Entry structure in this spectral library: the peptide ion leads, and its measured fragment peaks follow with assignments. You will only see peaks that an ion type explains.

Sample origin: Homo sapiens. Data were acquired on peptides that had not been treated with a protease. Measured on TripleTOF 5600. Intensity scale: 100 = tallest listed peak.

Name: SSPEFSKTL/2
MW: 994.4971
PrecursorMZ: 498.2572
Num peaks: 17
147.076 4 a2
199.107 10 PE-CO internal
216.135 4 SK internal
227.102 11 PE internal
233.147 3 y2
374.169 5 PEF internal
402.223 8 y7-H2O++
411.221 48 y7++
448.277 3 y4
464.250 3 FSKT internal
589.297 4 PEFSK internal
595.341 7 y5
724.380 6 y6
803.427 8 y7-H2O
821.442 100 y7
864.422 3 b8
995.494 5 precursor
Conf.: very high

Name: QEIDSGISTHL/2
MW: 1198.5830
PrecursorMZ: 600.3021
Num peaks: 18
86.098 77 immonium L/I
110.074 62 immonium H
230.116 56 a2
258.110 39 b2
269.162 99 y2
354.160 28 b3-NH3
370.207 29 y3
457.239 88 y4
462.748 15 y9-H2O++
469.192 25 b4-NH3
570.326 16 y5
591.293 100 precursor-H2O++
627.340 21 y6
714.377 40 y7
811.383 19 y8-H2O
829.405 78 y8
942.501 33 y9
1068.496 21 b10
Conf.: very high